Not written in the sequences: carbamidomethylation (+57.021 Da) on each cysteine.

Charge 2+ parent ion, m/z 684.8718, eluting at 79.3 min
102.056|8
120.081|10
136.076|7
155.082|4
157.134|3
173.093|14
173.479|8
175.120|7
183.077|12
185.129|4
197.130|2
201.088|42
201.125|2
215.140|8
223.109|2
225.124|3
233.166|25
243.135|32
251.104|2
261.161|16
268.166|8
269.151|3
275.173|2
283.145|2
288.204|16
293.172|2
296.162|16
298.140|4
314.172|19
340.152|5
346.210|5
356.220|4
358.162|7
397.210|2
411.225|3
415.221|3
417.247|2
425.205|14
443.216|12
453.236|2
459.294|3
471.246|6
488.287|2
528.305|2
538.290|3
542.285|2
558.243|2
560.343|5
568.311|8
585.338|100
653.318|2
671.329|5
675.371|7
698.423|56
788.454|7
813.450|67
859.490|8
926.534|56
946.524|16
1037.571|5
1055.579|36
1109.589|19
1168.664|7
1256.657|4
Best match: EALELDIPAELR
Conf.: 0.99
PTMs: none | Monoisotopic mass: 1367.7296 Da | Explained intensity: 77% | Species: Nitratidesulfovibrio vulgaris | Precursor neutral mass: 1367.729 Da | Order taken from the database: E1-A2
Peaks accounted for:
102.06,a1
157.13,internal AL-CO
173.09,a2
175.12,y1
183.08,b2-H2O
185.13,internal AL
201.09,b2
215.14,internal LE-CO
225.12,internal LE-H2O
243.14,internal LE
288.20,y2
296.16,b3-H2O
298.14,internal PAE
314.17,b3
340.15,internal ELD-H2O
356.22,internal LEL
358.16,internal ELD
397.21,internal DIPA
411.23,internal IPAE
415.22,a4
417.25,y3
425.21,b4-H2O
443.22,b4
471.25,internal LELD
488.29,y4
538.29,b5-H2O
568.31,y5-NH3
585.34,y5
653.32,b6-H2O
671.33,b6
698.42,y6
813.45,y7
926.53,y8
1037.57,y9-H2O
1055.58,y9
1168.66,y10

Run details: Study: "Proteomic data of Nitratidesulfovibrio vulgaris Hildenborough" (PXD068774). The sample under study is from Nitratidesulfovibrio vulgaris str. Hildenborough. Conditions of this sample: strain: Hildenborough DSM 644; material: whole cell pellet; treatment: no sulfamethoxazole; dose: 0 µM; medium: hydrogen, acetate, sulfate; time: day 31, late stationary phase; extract: tryptic digest of crude extract. The protease used was trypsin. How were the spectra acquired? On Orbitrap Fusion, using HCD.